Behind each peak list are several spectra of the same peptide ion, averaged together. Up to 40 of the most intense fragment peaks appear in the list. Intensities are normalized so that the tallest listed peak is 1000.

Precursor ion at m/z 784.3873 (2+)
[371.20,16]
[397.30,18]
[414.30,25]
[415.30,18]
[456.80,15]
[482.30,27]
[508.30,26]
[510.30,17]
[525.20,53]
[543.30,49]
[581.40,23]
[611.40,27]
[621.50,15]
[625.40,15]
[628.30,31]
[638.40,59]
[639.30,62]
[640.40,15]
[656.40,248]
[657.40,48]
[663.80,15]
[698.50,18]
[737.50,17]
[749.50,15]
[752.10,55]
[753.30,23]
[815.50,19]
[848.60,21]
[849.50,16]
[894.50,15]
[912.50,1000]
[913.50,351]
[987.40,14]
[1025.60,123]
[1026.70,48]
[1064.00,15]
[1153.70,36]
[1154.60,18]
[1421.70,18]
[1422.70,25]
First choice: GDIEQIPSM[Oxidation]YSALK
Match confidence: 99%
Modified residues: oxidation on M9; Theoretical neutral mass: 1566.7600 Da; Intensity explained: 82%; Protein: tRNA pseudouridine synthase B (truB, P60340); Location: 117-130; Order not fixed by the main ion series: G1-E4, P7-M9, Y10-L13
Ion assignments:
  912.50 y8
  913.50 y8 13C
  656.40 b6
  1025.60 y9
  639.30 b6-NH3
  638.40 b6-H2O
  525.20 b5-H2O
  543.30 b5
  1026.70 y9 13C
  657.40 b6 13C
  1153.70 y10
  628.30 a6
  581.40 y5
  1154.60 y10 13C
  1421.70 b13
  640.40 b6-NH3 13C
  894.50 y8-H2O

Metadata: The specimen is from Escherichia coli. Method used for fragmentation: CID. Expect fragment mass errors of up to 0.5 m/z.